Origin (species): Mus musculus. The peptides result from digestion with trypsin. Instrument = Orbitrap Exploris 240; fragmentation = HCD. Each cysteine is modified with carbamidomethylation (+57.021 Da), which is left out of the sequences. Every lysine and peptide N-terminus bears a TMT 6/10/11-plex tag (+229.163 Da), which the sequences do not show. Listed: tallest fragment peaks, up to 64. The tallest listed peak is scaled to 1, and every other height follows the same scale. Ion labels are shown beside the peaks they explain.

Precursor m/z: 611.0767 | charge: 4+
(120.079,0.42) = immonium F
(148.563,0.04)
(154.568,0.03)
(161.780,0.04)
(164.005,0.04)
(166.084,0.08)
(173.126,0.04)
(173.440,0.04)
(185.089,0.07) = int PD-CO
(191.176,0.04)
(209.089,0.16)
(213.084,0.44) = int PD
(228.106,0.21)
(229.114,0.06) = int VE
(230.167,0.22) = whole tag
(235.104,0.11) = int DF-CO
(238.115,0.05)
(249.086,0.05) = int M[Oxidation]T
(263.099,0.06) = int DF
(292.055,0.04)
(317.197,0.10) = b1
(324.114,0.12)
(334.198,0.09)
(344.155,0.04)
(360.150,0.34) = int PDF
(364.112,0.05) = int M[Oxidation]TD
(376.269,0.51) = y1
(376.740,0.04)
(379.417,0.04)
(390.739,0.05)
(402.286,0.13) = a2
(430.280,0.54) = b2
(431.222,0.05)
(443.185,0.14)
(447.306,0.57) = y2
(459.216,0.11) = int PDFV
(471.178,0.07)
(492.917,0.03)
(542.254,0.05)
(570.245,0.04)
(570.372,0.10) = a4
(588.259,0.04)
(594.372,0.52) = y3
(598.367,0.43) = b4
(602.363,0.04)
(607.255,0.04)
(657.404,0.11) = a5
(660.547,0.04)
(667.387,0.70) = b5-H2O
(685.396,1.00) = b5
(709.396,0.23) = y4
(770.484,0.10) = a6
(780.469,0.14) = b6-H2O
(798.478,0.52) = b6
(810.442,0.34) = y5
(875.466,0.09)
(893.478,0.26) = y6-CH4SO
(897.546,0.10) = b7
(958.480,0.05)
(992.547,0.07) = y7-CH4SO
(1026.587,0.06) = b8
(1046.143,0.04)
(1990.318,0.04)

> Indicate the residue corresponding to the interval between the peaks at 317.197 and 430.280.
Here the gap is 113.083, a match for leucine or isoleucine (L/I) with its residue mass of 113.084.

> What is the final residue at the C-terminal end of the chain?
K = lysine.

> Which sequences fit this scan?
1) SLPASLVEPDFVM[Oxidation]TDFAK	fairly high

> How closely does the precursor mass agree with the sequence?
Calculated m/z 611.0814 implies an error of -7.7 ppm.